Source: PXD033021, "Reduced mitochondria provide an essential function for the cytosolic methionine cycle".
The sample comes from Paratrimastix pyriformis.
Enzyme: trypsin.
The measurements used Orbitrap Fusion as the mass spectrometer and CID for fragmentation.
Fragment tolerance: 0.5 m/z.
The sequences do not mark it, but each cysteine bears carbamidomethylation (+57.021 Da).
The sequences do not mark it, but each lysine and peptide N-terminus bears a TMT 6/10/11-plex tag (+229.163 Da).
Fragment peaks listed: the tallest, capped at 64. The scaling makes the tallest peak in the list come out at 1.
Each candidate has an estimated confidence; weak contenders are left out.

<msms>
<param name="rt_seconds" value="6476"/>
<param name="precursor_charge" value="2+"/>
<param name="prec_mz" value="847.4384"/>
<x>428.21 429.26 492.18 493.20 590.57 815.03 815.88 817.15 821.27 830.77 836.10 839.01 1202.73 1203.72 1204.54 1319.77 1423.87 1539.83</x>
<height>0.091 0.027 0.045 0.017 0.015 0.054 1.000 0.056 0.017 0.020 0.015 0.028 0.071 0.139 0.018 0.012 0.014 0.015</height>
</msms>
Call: M[+15.9949]DPSGFFAGYK [60%]
Annotation:
1202.73,y9+
492.18,b2+
493.20,b2+ M+1